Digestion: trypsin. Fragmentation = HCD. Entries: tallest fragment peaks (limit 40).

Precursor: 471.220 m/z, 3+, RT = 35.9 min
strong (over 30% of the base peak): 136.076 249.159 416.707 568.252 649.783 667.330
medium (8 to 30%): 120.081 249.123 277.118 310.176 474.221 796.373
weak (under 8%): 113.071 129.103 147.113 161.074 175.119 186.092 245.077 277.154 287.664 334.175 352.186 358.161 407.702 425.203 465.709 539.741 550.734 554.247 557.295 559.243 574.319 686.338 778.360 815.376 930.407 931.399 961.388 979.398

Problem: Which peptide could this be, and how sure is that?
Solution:
1. LYGMN[Deamidated]EEGWRR: 99%

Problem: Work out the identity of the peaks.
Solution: 568.252 y9++, 649.783 y10++, 136.076 imm. Y, 416.707 y6++, 249.159 a2+, 474.221 y7++, 175.119 y1+, 352.186 y5++, 539.741 y8++, 287.664 y4++, 930.407 y7-NH3+, 277.154 b2+, 557.295 y4-NH3+, 407.702 y6-H2O++, 465.709 y7-NH3++, 686.338 y5-NH3+, 574.319 y4+, 559.243 y9-H2O++, 334.175 b3+, 245.077 internal N[Deamidated]E, 815.376 y6-NH3+